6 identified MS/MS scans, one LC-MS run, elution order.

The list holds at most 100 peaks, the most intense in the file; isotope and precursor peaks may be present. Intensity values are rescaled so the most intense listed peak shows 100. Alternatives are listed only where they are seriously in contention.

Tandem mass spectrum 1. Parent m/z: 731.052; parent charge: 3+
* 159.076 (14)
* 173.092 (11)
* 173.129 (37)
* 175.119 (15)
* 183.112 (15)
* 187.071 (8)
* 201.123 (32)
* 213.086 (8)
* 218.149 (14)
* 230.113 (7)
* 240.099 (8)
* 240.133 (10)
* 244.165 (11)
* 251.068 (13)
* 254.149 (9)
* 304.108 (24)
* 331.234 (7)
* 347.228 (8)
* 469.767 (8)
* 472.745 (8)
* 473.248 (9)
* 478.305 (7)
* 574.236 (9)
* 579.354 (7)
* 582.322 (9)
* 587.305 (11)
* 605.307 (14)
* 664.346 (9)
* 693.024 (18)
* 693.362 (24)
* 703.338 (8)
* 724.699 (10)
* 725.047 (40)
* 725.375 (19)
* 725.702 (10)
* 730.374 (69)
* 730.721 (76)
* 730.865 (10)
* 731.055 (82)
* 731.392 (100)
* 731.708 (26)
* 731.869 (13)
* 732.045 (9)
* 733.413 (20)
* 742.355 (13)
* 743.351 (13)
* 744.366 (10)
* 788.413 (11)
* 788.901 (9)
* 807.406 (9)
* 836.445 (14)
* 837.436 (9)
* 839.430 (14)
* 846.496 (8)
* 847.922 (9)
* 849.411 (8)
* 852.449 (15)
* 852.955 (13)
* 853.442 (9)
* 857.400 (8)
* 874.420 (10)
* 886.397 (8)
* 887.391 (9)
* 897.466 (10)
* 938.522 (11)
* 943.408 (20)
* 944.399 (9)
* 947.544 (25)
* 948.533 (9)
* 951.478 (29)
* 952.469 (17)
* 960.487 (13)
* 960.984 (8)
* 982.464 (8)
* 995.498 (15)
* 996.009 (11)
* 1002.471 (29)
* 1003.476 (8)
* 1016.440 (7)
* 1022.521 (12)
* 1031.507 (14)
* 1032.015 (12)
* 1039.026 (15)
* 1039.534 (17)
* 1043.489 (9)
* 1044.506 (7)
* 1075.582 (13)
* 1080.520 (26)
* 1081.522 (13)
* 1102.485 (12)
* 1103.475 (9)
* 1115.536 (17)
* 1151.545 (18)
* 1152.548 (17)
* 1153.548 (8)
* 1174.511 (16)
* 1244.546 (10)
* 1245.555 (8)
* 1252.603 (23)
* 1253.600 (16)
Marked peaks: 173.129 is a2; 183.112 is b2-H2O; 201.123 is b2; 244.165 is a3; 254.149 is b3-H2O; 347.228 is y3; 587.305 is y5-H2O; 605.307 is y5; 693.024 is y18+++; 693.362 is y18+++ isotope; 725.047 is prec-NH3+++; 725.375 is prec-NH3+++ isotope; 730.721 is prec+++; 731.055 is prec+++ isotope; 731.392 is prec+++ 2nd isotope; 733.413 is y6; 788.413 is y13++; 846.496 is y7; 852.449 is y14++; 852.955 is y14++ isotope; 947.544 is y8; 951.478 is y16-NH3++; 995.498 is y17++; 1002.471 is b9; 1003.476 is b9 isotope; 1022.521 is b18++; 1039.026 is y18++; 1039.534 is y18++ isotope; 1075.582 is y9; 1115.536 is b10
Candidates, best first:
#1 LSASQKEEEIQTLKEETVK via the M+1 peak	0.90

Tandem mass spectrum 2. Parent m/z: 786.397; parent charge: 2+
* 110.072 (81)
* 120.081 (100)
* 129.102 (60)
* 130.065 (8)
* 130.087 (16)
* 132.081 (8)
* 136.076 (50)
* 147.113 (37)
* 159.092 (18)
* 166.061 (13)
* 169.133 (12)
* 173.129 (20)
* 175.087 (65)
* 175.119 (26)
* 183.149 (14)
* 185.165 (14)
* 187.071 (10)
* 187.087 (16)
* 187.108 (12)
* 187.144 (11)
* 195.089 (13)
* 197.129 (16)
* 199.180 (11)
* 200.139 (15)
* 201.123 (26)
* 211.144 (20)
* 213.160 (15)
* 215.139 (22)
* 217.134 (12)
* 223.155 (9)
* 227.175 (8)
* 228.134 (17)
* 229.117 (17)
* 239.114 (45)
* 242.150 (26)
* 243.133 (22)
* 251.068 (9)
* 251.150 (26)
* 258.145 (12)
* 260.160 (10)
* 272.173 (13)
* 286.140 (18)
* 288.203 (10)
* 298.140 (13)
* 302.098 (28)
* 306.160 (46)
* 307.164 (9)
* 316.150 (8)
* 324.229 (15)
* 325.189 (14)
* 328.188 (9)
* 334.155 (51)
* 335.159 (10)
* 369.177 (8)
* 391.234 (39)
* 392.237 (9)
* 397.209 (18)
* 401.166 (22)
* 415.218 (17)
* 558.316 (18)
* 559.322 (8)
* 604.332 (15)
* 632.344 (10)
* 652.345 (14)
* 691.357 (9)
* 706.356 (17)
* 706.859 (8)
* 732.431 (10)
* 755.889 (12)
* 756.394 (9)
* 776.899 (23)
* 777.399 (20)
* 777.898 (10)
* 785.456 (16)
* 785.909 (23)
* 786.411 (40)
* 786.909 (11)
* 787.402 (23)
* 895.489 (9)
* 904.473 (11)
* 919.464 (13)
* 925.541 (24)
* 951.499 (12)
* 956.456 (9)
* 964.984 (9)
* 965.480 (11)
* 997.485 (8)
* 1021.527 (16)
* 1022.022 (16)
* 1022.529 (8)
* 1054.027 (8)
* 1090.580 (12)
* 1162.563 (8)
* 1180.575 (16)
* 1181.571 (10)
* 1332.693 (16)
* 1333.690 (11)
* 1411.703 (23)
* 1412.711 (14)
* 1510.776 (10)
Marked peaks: 110.072 is H immonium; 120.081 is F immonium; 129.102 is y1-H2O; 130.087 is y1-NH3; 147.113 is y1; 239.114 is b2; 325.189 is internal PVQ; 391.234 is y3; 392.237 is y3 isotope; 652.345 is y5; 691.357 is b7; 776.899 is prec-H2O++; 777.399 is prec-H2O++ isotope; 777.898 is prec-H2O++ 2nd isotope; 785.909 is prec++; 786.411 is prec++ isotope; 786.909 is prec++ 2nd isotope; 919.464 is b9; 951.499 is y8; 1162.563 is b11-H2O; 1180.575 is b11; 1181.571 is b11 isotope; 1332.693 is y12; 1333.690 is y12 isotope
Candidates, best first:
#1 HTGPVQALDFNPFK via the M+1 peak	0.90

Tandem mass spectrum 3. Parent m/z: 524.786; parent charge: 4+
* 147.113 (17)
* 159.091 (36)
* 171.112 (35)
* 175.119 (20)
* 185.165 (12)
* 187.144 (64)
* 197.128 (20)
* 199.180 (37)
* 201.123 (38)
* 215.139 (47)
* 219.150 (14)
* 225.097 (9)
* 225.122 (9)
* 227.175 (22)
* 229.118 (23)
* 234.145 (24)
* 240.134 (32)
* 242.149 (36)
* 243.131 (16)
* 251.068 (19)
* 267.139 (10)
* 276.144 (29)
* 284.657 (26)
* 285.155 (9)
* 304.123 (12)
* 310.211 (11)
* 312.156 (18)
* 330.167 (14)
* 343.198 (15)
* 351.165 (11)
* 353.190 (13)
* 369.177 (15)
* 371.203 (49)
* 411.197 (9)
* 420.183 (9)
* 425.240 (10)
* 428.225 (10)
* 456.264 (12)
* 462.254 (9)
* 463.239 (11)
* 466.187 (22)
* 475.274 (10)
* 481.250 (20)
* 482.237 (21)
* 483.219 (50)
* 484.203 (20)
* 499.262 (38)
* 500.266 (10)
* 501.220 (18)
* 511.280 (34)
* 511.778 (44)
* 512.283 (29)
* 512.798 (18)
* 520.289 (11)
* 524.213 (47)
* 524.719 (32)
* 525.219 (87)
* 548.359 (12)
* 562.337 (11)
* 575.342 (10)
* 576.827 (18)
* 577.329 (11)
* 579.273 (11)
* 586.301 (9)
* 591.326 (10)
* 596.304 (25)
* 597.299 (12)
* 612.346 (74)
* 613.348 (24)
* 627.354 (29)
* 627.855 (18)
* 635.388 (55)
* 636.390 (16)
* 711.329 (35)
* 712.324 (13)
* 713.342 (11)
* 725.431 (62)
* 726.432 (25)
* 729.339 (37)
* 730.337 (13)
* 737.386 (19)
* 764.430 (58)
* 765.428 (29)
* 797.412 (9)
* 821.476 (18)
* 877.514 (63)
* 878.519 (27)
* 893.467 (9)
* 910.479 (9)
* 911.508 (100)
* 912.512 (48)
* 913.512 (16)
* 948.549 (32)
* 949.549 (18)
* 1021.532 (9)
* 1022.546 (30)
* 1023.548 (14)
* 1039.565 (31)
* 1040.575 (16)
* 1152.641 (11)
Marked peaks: 147.113 is y1; 159.091 is W immonium; 187.144 is internal IT-CO; 197.128 is internal IT-H2O; 199.180 is internal LI-CO; 201.123 is internal ID-CO; 215.139 is internal IT; 225.097 is internal HS; 227.175 is internal LI; 229.118 is internal ID; 234.145 is y2; 240.134 is b2-H2O; 242.149 is internal LQ; 312.156 is internal DIT-H2O; 330.167 is internal DIT; 343.198 is internal TLQ; 353.190 is y3-H2O; 369.177 is b3-H2O; 371.203 is y3; 428.225 is internal LQW; 456.264 is y7++; 463.239 is b8-H2O++; 481.250 is y4-H2O; 482.237 is y4-NH3; 483.219 is b4-H2O; 484.203 is b4-NH3; 499.262 is y4; 500.266 is y4 isotope; 501.220 is b4; 511.280 is y8-H2O++; 511.778 is y8-NH3++; 512.283 is y8-NH3++ isotope; 520.289 is y8++; 576.827 is y9++; 577.329 is y9++ isotope; 596.304 is b5-H2O; 612.346 is y5; 613.348 is y5 isotope; 627.354 is y10++; 627.855 is y10++ isotope; 711.329 is b6-H2O; 725.431 is y6; 726.432 is y6 isotope; 729.339 is b6; 730.337 is b6 isotope; 910.479 is y15-H2O++; 911.508 is y7; 912.512 is y7 isotope; 913.512 is y7 2nd isotope; 1022.546 is y8-NH3; 1023.548 is y8-NH3 isotope; 1039.565 is y8; 1040.575 is y8 isotope; 1152.641 is y9
Candidates, best first:
#1 EKENIDITLQWLIQHSK via the M+1 peak	0.99

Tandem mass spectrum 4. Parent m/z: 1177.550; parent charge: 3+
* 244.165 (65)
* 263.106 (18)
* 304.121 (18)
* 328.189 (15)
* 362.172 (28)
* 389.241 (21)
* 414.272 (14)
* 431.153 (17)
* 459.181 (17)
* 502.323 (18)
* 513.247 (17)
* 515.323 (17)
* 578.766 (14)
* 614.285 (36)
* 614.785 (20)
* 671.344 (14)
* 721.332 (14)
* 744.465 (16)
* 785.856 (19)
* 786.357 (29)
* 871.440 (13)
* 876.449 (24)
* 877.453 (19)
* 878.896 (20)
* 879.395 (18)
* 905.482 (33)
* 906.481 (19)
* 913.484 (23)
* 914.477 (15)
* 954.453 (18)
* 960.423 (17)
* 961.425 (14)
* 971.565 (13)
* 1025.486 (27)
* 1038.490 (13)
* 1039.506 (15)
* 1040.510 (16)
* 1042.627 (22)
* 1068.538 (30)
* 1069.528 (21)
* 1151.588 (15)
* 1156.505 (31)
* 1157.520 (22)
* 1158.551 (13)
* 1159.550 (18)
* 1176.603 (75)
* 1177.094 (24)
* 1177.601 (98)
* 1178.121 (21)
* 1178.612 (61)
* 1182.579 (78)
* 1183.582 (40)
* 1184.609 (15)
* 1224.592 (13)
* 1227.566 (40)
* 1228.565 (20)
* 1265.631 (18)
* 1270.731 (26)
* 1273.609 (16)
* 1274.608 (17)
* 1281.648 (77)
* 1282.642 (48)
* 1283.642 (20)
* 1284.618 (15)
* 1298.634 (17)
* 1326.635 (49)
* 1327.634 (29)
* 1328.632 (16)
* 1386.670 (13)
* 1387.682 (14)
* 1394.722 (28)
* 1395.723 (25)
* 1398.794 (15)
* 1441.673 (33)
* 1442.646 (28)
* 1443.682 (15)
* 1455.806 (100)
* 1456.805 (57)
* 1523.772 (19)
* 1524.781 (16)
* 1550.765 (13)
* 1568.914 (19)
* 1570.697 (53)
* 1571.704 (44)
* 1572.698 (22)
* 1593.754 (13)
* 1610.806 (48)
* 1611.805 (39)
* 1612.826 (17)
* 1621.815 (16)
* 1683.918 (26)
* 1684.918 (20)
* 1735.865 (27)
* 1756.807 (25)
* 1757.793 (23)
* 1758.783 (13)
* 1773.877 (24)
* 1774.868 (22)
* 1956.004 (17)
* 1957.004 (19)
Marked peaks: 244.165 is y2; 414.272 is y4; 431.153 is internal DEW; 513.247 is b10++; 515.323 is y5; 578.766 is b11++; 614.285 is b12++; 614.785 is b12++ isotope; 721.332 is b14++; 785.856 is b15++; 786.357 is b15++ isotope; 878.896 is b16++; 879.395 is b16++ isotope; 905.482 is y8; 906.481 is y8 isotope; 954.453 is b9; 960.423 is b17++; 1025.486 is b10; 1068.538 is y9; 1156.505 is b11; 1182.579 is y10; 1183.582 is y10 isotope; 1227.566 is b12; 1228.565 is b12 isotope; 1281.648 is y11; 1282.642 is y11 isotope; 1283.642 is y11 2nd isotope; 1298.634 is a13; 1326.635 is b13; 1327.634 is b13 isotope; 1328.632 is b13 2nd isotope; 1394.722 is y12; 1395.723 is y12 isotope; 1441.673 is b14; 1523.772 is y13; 1524.781 is y13 isotope; 1570.697 is b15; 1571.704 is b15 isotope; 1572.698 is b15 2nd isotope; 1593.754 is y14-NH3; 1610.806 is y14; 1611.805 is y14 isotope; 1756.807 is b16; 1773.877 is y15; 1774.868 is y15 isotope
Candidates, best first:
#1 SGGPRPELC(+57.02)AMAVDEWYSEIVNYNFETGLPK via the M+1 peak	0.99

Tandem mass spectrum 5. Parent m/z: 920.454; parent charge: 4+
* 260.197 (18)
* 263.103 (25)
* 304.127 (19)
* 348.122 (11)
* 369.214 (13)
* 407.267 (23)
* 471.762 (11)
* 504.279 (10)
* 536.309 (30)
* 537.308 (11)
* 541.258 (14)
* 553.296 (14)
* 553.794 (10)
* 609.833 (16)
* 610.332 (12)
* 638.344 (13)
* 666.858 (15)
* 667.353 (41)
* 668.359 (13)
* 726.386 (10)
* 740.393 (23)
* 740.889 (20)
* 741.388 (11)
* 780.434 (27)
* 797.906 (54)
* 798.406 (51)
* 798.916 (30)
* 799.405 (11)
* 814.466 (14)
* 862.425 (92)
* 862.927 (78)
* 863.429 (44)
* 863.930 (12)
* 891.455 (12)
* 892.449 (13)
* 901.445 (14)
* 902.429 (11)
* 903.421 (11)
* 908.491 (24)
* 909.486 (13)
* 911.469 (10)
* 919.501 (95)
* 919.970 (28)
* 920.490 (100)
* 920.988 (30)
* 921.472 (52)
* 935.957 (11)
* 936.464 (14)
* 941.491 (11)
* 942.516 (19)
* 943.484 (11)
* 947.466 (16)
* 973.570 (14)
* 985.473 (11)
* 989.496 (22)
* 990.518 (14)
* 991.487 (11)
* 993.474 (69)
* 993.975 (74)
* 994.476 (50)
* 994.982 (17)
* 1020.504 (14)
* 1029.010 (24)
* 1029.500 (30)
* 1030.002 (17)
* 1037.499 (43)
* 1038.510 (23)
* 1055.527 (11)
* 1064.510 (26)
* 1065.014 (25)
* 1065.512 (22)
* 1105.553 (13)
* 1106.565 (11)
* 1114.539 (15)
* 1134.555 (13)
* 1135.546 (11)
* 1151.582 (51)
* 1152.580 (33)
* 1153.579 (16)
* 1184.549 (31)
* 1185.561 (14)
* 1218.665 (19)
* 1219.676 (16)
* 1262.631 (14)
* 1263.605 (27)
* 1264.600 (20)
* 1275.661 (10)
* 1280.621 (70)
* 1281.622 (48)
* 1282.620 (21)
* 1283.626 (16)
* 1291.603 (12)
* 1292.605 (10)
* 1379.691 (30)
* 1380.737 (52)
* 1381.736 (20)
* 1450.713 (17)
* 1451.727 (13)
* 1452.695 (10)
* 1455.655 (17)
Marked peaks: 260.197 is y2; 407.267 is y3; 536.309 is y4; 537.308 is y4 isotope; 667.353 is y5; 668.359 is y5 isotope; 780.434 is y6; 891.455 is y7-NH3; 908.491 is y7; 1020.504 is y8-NH3; 1105.553 is b21-H2O++; 1114.539 is b21++; 1134.555 is y9-NH3; 1151.582 is y9; 1152.580 is y9 isotope; 1153.579 is y9 2nd isotope; 1263.605 is y10-NH3; 1264.600 is y10-NH3 isotope; 1280.621 is y10; 1281.622 is y10 isotope; 1282.620 is y10 2nd isotope; 1283.626 is y10 3rd isotope; 1379.691 is y11; 1450.713 is y12; 1451.727 is y12 isotope
Candidates, best first:
#1 GVPPQLAKGHQYLGGFDEFDAAVENEQLMEFLK via the M+1 peak	0.90

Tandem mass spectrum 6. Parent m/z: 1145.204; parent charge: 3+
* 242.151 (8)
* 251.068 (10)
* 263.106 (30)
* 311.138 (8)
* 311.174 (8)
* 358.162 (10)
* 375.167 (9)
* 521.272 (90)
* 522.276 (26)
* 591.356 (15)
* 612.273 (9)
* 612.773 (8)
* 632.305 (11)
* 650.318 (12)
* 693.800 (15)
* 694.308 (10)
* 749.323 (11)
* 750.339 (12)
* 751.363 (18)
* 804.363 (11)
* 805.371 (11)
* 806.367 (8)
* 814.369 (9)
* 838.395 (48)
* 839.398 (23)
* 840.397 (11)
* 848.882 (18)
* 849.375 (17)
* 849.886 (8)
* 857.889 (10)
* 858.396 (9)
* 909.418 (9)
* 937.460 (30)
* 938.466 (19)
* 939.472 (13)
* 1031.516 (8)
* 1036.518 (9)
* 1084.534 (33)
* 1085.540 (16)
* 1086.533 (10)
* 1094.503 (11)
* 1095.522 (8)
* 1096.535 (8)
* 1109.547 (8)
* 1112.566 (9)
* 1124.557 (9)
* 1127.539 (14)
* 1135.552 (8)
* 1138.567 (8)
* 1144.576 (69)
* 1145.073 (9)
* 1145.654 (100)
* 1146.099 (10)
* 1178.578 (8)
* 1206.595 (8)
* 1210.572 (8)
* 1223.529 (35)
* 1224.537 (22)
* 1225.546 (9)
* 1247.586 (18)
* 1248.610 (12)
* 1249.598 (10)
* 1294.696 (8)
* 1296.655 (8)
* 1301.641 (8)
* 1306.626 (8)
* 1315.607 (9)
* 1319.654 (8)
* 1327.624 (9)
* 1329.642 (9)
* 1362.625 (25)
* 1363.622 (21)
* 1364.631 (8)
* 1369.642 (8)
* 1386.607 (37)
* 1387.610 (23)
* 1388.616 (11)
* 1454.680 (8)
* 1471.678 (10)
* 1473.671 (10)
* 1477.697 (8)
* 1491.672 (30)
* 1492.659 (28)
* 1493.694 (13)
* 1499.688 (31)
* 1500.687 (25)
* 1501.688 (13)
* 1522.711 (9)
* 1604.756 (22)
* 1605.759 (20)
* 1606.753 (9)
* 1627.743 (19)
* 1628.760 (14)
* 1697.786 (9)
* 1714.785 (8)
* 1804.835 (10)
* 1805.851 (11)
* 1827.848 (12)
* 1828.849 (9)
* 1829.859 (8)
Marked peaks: 242.151 is internal LQ; 311.138 is internal YF; 358.162 is internal LED; 375.167 is b6++; 521.272 is y4; 522.276 is y4 isotope; 612.273 is b10++; 612.773 is b10++ isotope; 632.305 is y5-H2O; 650.318 is y5; 693.800 is b11++; 694.308 is b11++ isotope; 749.323 is b6; 750.339 is b12++; 751.363 is y6; 814.369 is b13++; 838.395 is y7; 839.398 is y7 isotope; 840.397 is y7 2nd isotope; 848.882 is b14-H2O++; 857.889 is b14++; 858.396 is b14++ isotope; 937.460 is y8; 938.466 is y8 isotope; 939.472 is y8 2nd isotope; 1084.534 is y9; 1085.540 is y9 isotope; 1094.503 is b9; 1223.529 is b10; 1224.537 is b10 isotope; 1225.546 is b10 2nd isotope; 1247.586 is y10; 1362.625 is y11; 1363.622 is y11 isotope; 1364.631 is y11 2nd isotope; 1386.607 is b11; 1387.610 is b11 isotope; 1388.616 is b11 2nd isotope; 1471.678 is a12; 1473.671 is y12-H2O; 1477.697 is y24++; 1491.672 is y12; 1499.688 is b12; 1500.687 is b12 isotope; 1501.688 is b12 2nd isotope; 1604.756 is y13; 1605.759 is y13 isotope; 1606.753 is y13 2nd isotope; 1627.743 is b13; 1628.760 is b13 isotope; 1714.785 is b14; 1804.835 is y15; 1805.851 is y15 isotope; 1827.848 is b15; 1828.849 is b15 isotope; 1829.859 is b15 2nd isotope
Candidates, best first:
#1 ANEYDRPTFEYLQSLLEDYFVSTEPNYK via the M+2 peak	0.99

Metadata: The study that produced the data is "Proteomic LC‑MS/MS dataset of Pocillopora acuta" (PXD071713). In terms of species, the sample is from Pocillopora acuta. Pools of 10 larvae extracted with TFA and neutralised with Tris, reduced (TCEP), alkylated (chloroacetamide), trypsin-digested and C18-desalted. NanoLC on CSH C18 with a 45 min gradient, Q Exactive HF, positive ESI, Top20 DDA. Protease for the digest: trypsin. Data were collected with HCD fragmentation on Q Exactive HF.